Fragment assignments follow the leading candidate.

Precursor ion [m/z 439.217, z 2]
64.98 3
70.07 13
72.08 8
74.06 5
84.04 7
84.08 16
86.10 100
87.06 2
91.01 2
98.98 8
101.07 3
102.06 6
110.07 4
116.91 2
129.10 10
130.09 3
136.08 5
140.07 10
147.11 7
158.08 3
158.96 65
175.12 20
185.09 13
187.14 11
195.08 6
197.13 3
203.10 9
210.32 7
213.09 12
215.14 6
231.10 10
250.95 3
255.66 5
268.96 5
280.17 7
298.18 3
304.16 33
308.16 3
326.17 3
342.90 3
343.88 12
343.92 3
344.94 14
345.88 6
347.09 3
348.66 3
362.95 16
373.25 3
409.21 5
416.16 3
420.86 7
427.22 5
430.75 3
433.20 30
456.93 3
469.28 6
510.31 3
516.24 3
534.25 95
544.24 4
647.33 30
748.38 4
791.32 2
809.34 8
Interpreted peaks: 74.06 imm. T | 84.04 imm. E-H2O | 86.10 imm. L/I | 102.06 a1 | 175.12 y1 | 187.14 internal-TI-CO | 197.13 internal-TI-H2O | 203.10 a2 | 213.09 b2-H2O | 215.14 internal-TI | 231.10 b2 | 304.16 y2 | 326.17 b3-H2O | 427.22 b4-H2O | 433.20 y3 | 516.24 y4-H2O | 534.25 y4 | 647.33 y5 | 748.38 y6
Rank 1: ETITEER, confident
Bond coverage: 6 of 6
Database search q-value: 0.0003
From protein: Uncharacterized protein (NVIE_005870, A0A060HDJ7)
Position in protein: 51-57
Organism: Nitrososphaera viennensis
Measured neutral mass: 876.419 Da

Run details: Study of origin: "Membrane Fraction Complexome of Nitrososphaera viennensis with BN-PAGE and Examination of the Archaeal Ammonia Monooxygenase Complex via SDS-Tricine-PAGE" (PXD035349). The biological material was derived from Nitrososphaera viennensis EN76. Protease used: trypsin. Measurements were performed with Q Exactive HF as the instrument. The peak lists were processed by MaxQuant, which moves fragments of known charge to their 1+ m/z.